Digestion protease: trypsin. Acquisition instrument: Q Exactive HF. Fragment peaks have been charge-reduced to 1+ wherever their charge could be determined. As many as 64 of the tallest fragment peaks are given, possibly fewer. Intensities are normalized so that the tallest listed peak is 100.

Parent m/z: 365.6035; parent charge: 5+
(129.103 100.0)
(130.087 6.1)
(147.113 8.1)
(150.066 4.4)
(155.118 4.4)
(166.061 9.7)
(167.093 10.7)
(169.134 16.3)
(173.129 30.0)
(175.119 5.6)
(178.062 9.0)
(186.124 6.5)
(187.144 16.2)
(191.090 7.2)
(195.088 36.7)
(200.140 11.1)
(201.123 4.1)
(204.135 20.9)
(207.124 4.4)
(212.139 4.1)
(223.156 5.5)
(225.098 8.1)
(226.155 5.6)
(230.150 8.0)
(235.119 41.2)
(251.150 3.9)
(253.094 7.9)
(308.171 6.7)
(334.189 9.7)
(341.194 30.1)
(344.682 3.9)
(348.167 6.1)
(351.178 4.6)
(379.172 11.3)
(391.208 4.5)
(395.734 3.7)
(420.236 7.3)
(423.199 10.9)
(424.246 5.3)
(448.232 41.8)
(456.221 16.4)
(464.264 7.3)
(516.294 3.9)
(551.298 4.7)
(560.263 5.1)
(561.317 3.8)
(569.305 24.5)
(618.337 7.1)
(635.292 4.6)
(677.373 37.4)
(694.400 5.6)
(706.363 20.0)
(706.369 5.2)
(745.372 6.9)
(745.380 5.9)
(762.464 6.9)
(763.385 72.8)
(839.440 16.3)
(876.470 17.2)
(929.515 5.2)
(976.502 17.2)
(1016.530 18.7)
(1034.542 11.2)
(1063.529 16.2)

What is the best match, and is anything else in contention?
TKPHVNIGTIGHIDHGK [99%]

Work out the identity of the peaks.
129.103: y1-H2O
130.087: y1-NH3
147.113: y1
186.124: y2-H2O
204.135: y2
212.139: b2-H2O
230.150: b2
308.171: internal IGH
334.189: internal PHV
341.194: y3
344.682: y6-H2O++
351.178: internal HVN
395.734: b7++
423.199: internal GHID
424.246: b8++
448.232: internal PHVN
456.221: y4
464.264: b4
551.298: y5-H2O
561.317: internal PHVNI
569.305: y5
618.337: internal PHVNIG
677.373: b6
706.363: y6
745.372: y7-H2O
763.385: y7
839.440: b16++
876.470: y8
1016.530: y10-H2O
1034.542: y10

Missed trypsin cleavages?
There are none.

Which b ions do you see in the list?
b2, b4, b6, b7, b8 and b16.

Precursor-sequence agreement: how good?
The error is +0.5 ppm, given a calculated m/z of 365.6033.